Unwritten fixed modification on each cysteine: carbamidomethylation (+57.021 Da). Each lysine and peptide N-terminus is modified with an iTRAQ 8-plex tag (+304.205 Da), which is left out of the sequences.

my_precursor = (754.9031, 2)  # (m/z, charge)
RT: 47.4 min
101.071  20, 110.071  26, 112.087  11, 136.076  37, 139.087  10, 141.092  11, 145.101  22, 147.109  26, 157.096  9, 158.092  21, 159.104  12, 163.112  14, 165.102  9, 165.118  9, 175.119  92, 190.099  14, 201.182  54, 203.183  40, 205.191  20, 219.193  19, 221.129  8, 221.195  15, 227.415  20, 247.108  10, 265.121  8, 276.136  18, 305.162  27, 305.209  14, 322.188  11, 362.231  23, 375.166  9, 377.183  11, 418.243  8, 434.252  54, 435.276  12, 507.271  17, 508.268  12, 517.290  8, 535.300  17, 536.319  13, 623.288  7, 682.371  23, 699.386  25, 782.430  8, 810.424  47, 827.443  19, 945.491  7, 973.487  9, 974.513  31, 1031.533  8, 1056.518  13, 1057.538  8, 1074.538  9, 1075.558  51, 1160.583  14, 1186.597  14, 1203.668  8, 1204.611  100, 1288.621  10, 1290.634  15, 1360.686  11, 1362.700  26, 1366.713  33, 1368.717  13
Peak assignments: Imm-Q (101.071), Imm-R-NH3 (112.087), Imm-Y (136.076), y1-NH3 (158.092), y1 (175.119), internal YT-H2O (247.108), internal YT (265.121), internal FQ (276.136), y2-NH3 (305.162), y2 (322.188), internal TFQ (377.183), y3-NH3 (418.243), b1 (434.252), y3 (435.276), b2-H2O (517.290), b2 (535.300), y4 (536.319), b3 (682.371), y5 (699.386), a4 (782.430), b4 (810.424), y6 (827.443), b5 (973.487), y7 (974.513), b6-H2O (1056.518), y8-H2O (1057.538), b6 (1074.538), y8 (1075.558)
Likeliest peptide: ETFQYTLFR (99%)
Modified residues: only the fixed ones
Molecular formula: C64[13C]7H105N16[15N]O19
Calculated monoisotopic mass: 1507.7978 Da
Precursor mass error: -4.1 ppm
Share of listed intensity explained: 48%
Cleavages seen: 8 of 8
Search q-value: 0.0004
Observed mass: 1507.792 Da
Stretches of unproven order: none

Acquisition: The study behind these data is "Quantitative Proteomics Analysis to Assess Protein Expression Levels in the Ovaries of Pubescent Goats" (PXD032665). The biological source of the sample is Capra hircus. Sample conditions: strain: Anhui white goat; material: ovary; itraq mix: prepubertal and pubertal ovaries. The digesting enzyme was trypsin. Recorded on Q Exactive HF.